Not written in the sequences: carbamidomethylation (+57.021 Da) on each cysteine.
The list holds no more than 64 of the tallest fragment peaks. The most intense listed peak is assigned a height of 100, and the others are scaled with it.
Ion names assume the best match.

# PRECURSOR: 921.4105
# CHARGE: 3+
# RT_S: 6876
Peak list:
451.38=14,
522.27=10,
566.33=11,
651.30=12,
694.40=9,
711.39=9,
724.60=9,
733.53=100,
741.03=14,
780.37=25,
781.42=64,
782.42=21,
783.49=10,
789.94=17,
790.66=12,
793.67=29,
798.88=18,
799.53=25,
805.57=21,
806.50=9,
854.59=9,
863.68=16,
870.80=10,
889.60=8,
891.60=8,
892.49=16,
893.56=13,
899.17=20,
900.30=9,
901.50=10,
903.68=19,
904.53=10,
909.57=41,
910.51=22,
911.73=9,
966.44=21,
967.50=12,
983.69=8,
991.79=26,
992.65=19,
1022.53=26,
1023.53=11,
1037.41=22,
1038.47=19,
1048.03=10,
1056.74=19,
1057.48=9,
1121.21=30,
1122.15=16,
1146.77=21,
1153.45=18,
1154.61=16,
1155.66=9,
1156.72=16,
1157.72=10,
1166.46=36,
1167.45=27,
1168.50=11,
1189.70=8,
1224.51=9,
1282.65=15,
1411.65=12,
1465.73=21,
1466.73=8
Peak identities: [(451.38, "y3"), (566.33, "y4"), (694.40, "y5"), (781.42, "y6"), (909.57, "y7"), (1022.53, "y8"), (1153.45, "y9"), (1282.65, "y10"), (1411.65, "y11"), (798.88, "y13 2+"), (899.17, "y15 2+"), (1056.74, "y17 2+"), (1121.21, "y18 2+"), (1189.70, "y19 2+"), (522.27, "b4"), (651.30, "b5"), (780.37, "b6"), (966.44, "b7"), (1037.41, "b8"), (1166.46, "b9"), (741.03, "b12 2+"), (805.57, "b13 2+"), (870.80, "b14 2+"), (1156.72, "b19 2+"), (863.68, "y14 2+ or b21 3+"), (991.79, "b16 2+ or y16 2+"), (782.42, "y6 isotope"), (910.51, "y7 isotope"), (967.50, "b7 isotope"), (1023.53, "y8 isotope"), (1154.61, "y9 isotope"), (1167.45, "b9 isotope")]
Sequences that fit:
1. CQ(-nh3)IHEEWAEGKEEMLQSQDYLR: 70%
2. something unlisted: 30%
Precursor neutral mass: 2761.210 Da

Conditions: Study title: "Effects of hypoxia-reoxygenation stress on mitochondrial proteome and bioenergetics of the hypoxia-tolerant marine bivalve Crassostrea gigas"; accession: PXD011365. The sample under study is from Magallana gigas. Sample details: material: gill mitochondria; extract: phosphoprotein-enriched mitochondrial proteins. Digestion was done with trypsin. Fragmentation by CID. Fragment tolerance: 0.5 m/z.